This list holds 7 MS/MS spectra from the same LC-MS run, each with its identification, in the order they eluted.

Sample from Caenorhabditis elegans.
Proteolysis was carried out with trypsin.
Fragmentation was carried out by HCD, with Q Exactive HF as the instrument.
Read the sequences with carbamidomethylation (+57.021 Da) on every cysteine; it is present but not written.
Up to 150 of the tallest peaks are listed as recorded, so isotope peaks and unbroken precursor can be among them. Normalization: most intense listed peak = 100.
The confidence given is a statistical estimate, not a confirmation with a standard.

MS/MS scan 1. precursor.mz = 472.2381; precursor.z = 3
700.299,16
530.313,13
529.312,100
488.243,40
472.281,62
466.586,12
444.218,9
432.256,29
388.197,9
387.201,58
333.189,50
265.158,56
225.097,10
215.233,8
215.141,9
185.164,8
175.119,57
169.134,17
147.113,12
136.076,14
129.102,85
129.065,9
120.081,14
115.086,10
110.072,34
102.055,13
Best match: EAMKEEPAPVGTR
Est. probability: 0.90
Next best: none
Labelled peaks: 102.055 is a1; 175.119 is y1; 265.158 is y5++; 333.189 is y3; 432.256 is y4; 529.312 is y5; 530.313 is y5 13C; 700.299 is b6-H2O

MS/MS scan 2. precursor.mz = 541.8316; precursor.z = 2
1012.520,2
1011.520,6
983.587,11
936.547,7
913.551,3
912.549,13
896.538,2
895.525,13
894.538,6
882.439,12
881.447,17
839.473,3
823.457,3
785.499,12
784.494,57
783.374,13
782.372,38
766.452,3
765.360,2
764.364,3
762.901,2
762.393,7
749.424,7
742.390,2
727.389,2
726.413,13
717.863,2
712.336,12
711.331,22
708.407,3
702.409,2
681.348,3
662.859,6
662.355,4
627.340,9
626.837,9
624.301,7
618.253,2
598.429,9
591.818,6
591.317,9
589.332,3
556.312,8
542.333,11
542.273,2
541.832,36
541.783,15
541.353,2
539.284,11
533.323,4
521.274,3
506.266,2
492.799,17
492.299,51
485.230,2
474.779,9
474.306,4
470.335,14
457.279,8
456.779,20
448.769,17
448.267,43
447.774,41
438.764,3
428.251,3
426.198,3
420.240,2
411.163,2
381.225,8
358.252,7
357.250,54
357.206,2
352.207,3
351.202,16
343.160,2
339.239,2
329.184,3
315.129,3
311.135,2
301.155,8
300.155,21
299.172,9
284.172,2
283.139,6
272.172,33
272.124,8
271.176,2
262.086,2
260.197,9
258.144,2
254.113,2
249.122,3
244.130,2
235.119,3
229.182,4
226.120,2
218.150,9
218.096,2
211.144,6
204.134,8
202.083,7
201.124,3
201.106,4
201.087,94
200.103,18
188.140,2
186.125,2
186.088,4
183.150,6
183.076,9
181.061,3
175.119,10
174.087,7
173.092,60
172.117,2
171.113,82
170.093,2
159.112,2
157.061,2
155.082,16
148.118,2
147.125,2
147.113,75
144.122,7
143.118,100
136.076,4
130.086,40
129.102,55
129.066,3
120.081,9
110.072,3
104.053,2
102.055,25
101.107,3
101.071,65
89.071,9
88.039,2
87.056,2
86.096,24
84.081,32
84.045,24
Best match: VAQGEKLPLK
Est. probability: 0.99
Next best: none
Labelled peaks: 84.045 is Imm-E-H2O; 84.081 is Imm-K-NH3; 86.096 is Imm-L/I; 101.071 is Imm-Q; 101.107 is Imm-K; 102.055 is Imm-E; 129.102 is y1-H2O; 130.086 is y1-NH3; 143.118 is a2; 144.122 is a2 13C; 147.113 is y1; 148.118 is y1 13C; 171.113 is b2; 172.117 is b2 13C; 183.150 is internal LP-CO; 186.088 is internal QG; 200.103 is internal AQ; 201.106 is internal AQ 13C; 211.144 is internal LP; 258.144 is internal EK; 260.197 is y2; 271.176 is a3; 299.172 is b3; 315.129 is internal QGE; 339.239 is y3-H2O; 357.250 is y3; 358.252 is y3 13C; 428.251 is internal GEKL; 447.774 is y8-H2O++; 448.267 is y8-NH3++; 448.769 is y8-NH3++ 13C; 456.779 is y8++; 457.279 is y8++ 13C; 470.335 is y4; 485.230 is b5; 492.299 is y9++; 492.799 is y9++ 13C; 533.323 is prec-NH3++; 541.832 is prec++; 542.333 is prec++ 13C; 598.429 is y5; 708.407 is b7-H2O; 726.413 is b7; 784.494 is y7; 785.499 is y7 13C; 894.538 is y8-H2O; 895.525 is y8-NH3; 912.549 is y8; 913.551 is y8 13C; 936.547 is b9; 983.587 is y9
Probable second peptide in the scan: VAEAAGLGDHIDKQAK (3+), giving 218.150 is y2; 300.155 is b3; 474.306 is y4; 589.332 is y5; 839.473 is y7; 1011.520 is y9

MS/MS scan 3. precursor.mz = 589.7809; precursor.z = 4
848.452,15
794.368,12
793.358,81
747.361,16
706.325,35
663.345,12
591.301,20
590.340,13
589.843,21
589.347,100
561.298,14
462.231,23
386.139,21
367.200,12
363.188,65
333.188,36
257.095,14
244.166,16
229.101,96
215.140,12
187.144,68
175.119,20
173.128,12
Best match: TLKYDNEGSTFDHSSIVEGTR
Est. probability: 0.90
Next best: none
Labelled peaks: 175.119 is y1; 187.144 is a2; 215.140 is b2; 333.188 is y3; 462.231 is y4; 561.298 is y5; 848.452 is y8

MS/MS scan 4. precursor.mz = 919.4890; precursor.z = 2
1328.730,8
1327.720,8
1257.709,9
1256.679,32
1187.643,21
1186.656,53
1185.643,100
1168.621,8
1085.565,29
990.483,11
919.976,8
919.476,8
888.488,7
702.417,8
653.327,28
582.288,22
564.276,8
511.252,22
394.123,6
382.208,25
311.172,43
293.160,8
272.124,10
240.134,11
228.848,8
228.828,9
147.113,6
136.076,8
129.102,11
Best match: (-17.03)-QKAEAAAPSIADSLNQLK
Est. probability: 0.90
Next best: none
Labelled peaks: 129.102 is y1-H2O; 147.113 is y1; 240.134 is b2; 272.124 is internal AEA; 293.160 is b3-H2O; 311.172 is b3; 511.252 is b5; 564.276 is b6-H2O; 582.288 is b6; 653.327 is b7; 702.417 is y6; 888.488 is y8; 1168.621 is y11-NH3; 1185.643 is y11; 1186.656 is y11 13C; 1256.679 is y12; 1327.720 is y13; 1328.730 is y13 13C

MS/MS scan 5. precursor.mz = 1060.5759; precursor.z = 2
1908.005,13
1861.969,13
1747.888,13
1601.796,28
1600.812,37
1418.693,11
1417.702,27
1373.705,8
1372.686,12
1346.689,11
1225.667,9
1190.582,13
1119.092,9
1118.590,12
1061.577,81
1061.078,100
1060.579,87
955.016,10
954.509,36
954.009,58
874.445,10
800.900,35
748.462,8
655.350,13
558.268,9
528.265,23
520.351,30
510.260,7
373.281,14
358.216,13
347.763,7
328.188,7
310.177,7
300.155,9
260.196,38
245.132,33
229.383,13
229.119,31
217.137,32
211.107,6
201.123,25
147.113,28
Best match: MIISNQAITREDLDFLIK
Est. probability: 0.90
Next best: none
Labelled peaks: 147.113 is y1; 201.123 is internal IS; 217.137 is a2; 229.119 is internal DL; 245.132 is b2; 260.196 is y2; 358.216 is b3; 373.281 is y3; 520.351 is y4; 748.462 is y6; 800.900 is b14++; 874.445 is b15++; 1060.579 is prec++; 1061.078 is prec++ 13C; 1061.577 is prec++ 13C2; 1372.686 is b12; 1600.812 is b14; 1747.888 is b15

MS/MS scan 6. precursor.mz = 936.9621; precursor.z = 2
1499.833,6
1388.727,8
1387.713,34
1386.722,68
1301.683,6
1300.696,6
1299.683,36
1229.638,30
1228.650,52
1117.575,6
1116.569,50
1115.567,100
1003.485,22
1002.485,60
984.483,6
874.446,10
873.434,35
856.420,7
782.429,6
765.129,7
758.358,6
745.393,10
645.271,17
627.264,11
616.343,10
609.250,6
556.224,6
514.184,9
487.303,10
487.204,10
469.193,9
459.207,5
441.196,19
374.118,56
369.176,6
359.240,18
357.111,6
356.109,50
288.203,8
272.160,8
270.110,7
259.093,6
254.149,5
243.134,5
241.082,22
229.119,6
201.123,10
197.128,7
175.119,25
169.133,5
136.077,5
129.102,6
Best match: EEDISAILEQEEQAIR
Est. probability: 0.99
Next best: none
Labelled peaks: 175.119 is y1; 201.123 is internal IS; 229.119 is internal DI; 241.082 is b2-H2O; 243.134 is internal LE; 254.149 is internal ISA-H2O; 259.093 is b2; 272.160 is internal ISA; 288.203 is y2; 356.109 is b3-H2O; 357.111 is b3-H2O 13C; 359.240 is y3; 374.118 is b3; 459.207 is a4; 469.193 is b4-H2O; 487.204 is b4; 487.303 is y4; 556.224 is b5-H2O; 616.343 is y5; 627.264 is b6-H2O; 645.271 is b6; 745.393 is y6; 758.358 is b7; 856.420 is y7-NH3; 873.434 is y7; 874.446 is y7 13C; 984.483 is y8-H2O; 1002.485 is y8; 1003.485 is y8 13C; 1115.567 is y9; 1116.569 is y9 13C; 1117.575 is y9 13C2; 1228.650 is y10; 1299.683 is y11; 1300.696 is y11 13C; 1386.722 is y12

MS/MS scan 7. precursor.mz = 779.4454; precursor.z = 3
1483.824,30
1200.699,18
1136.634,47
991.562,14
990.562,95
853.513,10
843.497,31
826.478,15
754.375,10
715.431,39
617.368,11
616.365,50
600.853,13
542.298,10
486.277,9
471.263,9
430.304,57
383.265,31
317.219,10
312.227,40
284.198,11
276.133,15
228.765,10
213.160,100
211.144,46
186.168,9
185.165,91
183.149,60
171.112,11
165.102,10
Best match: VIVAINKDPDAPIFQVADIGLK
Est. probability: 0.99
Next best: none
Labelled peaks: 171.112 is internal VA; 183.149 is internal PI-CO; 185.165 is a2; 186.168 is a2 13C; 211.144 is internal PI; 213.160 is b2; 276.133 is internal FQ; 284.198 is internal IVA; 312.227 is b3; 317.219 is y3; 383.265 is b4; 430.304 is y4; 600.853 is y11++; 616.365 is y6; 617.368 is y6 13C; 715.431 is y7; 826.478 is y8-NH3; 843.497 is y8; 853.513 is b8; 990.562 is y9; 991.562 is y9 13C; 1136.634 is b11; 1200.699 is y11; 1483.824 is y14